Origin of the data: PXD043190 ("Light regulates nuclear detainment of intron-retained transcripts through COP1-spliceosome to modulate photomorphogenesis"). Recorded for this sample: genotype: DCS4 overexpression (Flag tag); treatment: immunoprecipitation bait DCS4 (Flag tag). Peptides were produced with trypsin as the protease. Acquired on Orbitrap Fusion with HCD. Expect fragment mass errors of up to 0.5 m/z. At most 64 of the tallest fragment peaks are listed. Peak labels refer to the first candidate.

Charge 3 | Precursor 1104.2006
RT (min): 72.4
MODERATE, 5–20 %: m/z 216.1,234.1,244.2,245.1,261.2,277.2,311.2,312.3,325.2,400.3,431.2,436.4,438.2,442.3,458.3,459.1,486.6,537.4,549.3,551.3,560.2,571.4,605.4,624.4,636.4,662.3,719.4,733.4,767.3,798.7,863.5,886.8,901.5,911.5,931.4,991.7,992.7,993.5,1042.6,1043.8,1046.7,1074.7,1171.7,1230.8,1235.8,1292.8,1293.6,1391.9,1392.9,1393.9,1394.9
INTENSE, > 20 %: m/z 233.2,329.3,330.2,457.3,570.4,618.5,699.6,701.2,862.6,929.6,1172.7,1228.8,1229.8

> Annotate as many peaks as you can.
y(3) (329.3); y(4) (400.3); y(5) (457.3); y(6) (570.4); y(7) (699.6); y(8) (862.6); y(9) (991.7); y(11) (1235.8); y(11)^2 (618.5); y(12) (1292.8); b(2) (261.2); b(5) (605.4); b(6) (662.3); b(7) (719.4); b(9) (929.6); b(10) (1042.6); y(3)-17 (312.3); b(9)-18 (911.5); a(2) (233.2); y(5) isotope (458.3); y(8) isotope (863.5); y(9) isotope (992.7); y(12) isotope (1293.6)

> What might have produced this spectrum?
LFESQGGPIILSQIENEYGPM[Oxidation]EYELGAPGR
Chance of being right: 99%

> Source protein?
Beta-galactosidase 1 (BGAL1, Q9SCW1), residues 174 to 203; it is shared, with other genes numbering 3.

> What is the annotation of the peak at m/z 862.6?
Ion: y(8). m/z: 862.6. Corresponds to the last 8 residues (YELGAPGR), charge 1+.